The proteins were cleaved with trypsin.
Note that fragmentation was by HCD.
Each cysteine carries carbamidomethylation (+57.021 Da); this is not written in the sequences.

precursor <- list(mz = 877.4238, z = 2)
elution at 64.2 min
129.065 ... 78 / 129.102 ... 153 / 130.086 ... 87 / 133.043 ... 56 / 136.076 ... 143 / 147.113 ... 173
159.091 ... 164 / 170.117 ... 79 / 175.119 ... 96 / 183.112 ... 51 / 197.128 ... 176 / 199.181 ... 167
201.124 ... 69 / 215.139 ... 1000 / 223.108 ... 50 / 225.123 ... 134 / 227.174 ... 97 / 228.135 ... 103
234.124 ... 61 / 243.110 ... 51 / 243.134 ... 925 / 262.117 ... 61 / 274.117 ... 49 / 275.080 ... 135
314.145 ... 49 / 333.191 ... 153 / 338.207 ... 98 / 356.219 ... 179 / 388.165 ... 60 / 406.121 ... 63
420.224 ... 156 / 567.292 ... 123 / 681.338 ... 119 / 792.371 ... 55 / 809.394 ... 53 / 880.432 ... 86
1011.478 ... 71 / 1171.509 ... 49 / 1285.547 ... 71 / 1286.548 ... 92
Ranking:
#1 EIILNCMAQNFSWK (firm)
Mods: only the fixed ones | Elemental formula: C78H120N20O22S2 | Monoisotopic mass: 1752.8327 Da | Precursor mass error: +0.2 ppm | Matched intensity: 87% | Cleavages seen: 12 of 13 | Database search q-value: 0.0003 | Order not shown by the fragments: E1-I2
Marked peaks: 129.102 y1-H2O | 130.086 y1-NH3 | 133.043 imm(C(cam)) | 147.113 y1 | 159.091 imm(W) | 199.181 II-CO internal | 215.139 a2 | 225.123 b2-H2O | 227.174 II internal | 228.135 LN internal | 234.124 NF-CO internal | 243.110 QN internal | 243.134 b2 | 262.117 NF internal | 274.117 SW internal | 275.080 NC internal | 314.145 AQN internal | 333.191 y2 | 338.207 b3-H2O | 356.219 b3 | 388.165 LNC internal | 406.121 NCM internal | 420.224 y3 | 567.292 y4 | 681.338 y5 | 792.371 y6-NH3 | 809.394 y6 | 880.432 y7 | 1011.478 y8 | 1171.509 y9 | 1285.547 y10 | 1286.548 y10 13C